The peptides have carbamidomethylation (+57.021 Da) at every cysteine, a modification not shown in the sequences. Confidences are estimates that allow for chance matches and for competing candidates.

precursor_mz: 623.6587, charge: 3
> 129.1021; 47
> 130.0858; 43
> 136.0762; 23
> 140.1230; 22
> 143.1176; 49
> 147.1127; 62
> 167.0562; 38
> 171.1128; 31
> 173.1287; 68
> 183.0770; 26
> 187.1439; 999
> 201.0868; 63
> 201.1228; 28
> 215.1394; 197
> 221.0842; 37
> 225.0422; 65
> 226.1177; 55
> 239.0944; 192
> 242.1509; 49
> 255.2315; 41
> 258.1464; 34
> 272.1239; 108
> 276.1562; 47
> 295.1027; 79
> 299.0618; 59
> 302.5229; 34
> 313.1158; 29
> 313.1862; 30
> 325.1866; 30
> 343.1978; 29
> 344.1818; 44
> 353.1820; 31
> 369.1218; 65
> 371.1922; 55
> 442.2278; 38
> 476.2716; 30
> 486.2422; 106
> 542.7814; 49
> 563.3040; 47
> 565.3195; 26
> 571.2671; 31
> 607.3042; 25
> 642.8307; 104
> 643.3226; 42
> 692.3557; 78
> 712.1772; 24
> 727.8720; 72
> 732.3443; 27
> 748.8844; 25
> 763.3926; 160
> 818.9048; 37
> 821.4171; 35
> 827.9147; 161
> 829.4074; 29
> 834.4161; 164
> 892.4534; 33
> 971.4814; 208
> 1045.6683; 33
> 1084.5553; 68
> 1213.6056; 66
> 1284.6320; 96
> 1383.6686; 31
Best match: TIEAAVAEIHAAESSLEK
P(correct): 99%
Modifications: none | Formula: C80H133N21O30 | Theoretical neutral mass: 1867.9527 Da | Precursor mass error: +0.8 ppm | Cleavages seen: 14 of 17 | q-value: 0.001 | Source protein: GS catalytic domain-containing protein (CAUS1442_LOCUS2301, A0A7R9WNK5) | Residues: 255-272 | Residues the ladder does not order: T1-I2, A5-V6, S15-L16
Annotated peaks:
129.1021  y1-H2O
130.0858  y1-NH3
143.1176  internal AV-CO
147.1127  y1
171.1128  internal AV
173.1287  internal SL-CO
183.0770  internal EA-H2O
187.1439  a2
201.0868  internal EA
201.1228  internal SL
215.1394  b2
242.1509  internal AAV
258.1464  y2-H2O
272.1239  internal EAA
276.1562  y2
313.1862  internal AAVA
344.1818  b3
371.1922  internal EAAV
476.2716  y4
486.2422  y9^2+
542.7814  y10^2+
563.3040  y5
607.3042  y11^2+
642.8307  y12^2+
692.3557  y6
727.8720  y14^2+
763.3926  y7
818.9048  y16-H2O^2+
827.9147  y16^2+
834.4161  y8
971.4814  y9
1084.5553  y10
1213.6056  y11
1284.6320  y12

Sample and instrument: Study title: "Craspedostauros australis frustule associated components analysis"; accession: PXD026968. Sample origin: Craspedostauros australis. Recorded for this sample: material: frustule (cell wall) extract. Digestion enzyme: trypsin. Mass spectrometer: Q Exactive HF.